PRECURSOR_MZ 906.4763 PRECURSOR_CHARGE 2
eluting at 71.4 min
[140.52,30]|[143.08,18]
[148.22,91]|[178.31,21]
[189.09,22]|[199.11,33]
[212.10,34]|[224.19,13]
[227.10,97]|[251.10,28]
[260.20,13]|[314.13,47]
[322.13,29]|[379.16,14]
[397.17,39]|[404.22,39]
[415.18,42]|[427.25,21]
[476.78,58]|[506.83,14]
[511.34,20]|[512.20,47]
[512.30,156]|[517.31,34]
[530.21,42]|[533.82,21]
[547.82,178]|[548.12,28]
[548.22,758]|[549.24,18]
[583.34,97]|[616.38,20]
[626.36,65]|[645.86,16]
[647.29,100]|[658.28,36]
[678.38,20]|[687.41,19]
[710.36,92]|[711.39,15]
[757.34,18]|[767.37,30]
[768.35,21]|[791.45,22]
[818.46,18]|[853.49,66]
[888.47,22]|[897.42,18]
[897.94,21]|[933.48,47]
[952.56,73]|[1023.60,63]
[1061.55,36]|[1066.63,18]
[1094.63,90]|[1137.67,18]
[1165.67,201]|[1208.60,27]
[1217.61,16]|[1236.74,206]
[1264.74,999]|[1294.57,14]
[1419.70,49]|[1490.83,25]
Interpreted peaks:
- int AA, 143.08
- int ST, 189.09
- int PE-CO, 199.11
- int PE, 227.10
- int PES, 314.13
- y3, 322.13
- int PEST, 415.18
- b8++, 476.78
- b9++, 512.30
- y5-H2O, 530.21
- b10++, 547.82
- y5, 548.22
- b11++, 583.34
- b5, 626.36
- y6, 647.29
- b7, 853.49
- b8, 952.56
- b9, 1023.60
- a10, 1066.63
- b10, 1094.63
- a11, 1137.67
- b11, 1165.67
- a12, 1236.74
- b12, 1264.74
- b14, 1490.83
Peptide: RQLIDQVVAAAVPESTD
Probability: 0.99
Modifications: none; Monoisotopic mass: 1810.9425 Da; Observed mass: 1810.938 Da; Order not shown by the fragments: R1-D5, Q6-V7, P13-E14, S15-D17

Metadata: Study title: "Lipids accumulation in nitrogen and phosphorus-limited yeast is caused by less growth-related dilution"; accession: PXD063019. The study covers Yarrowia lipolytica and Rhodotorula toruloides. Experimental condition: strain: IFO0880; material: cells; method: label-free data-dependent acquisition, Orbitrap Fusion Lumos. The sample was digested using trypsin. Dissociation method: HCD.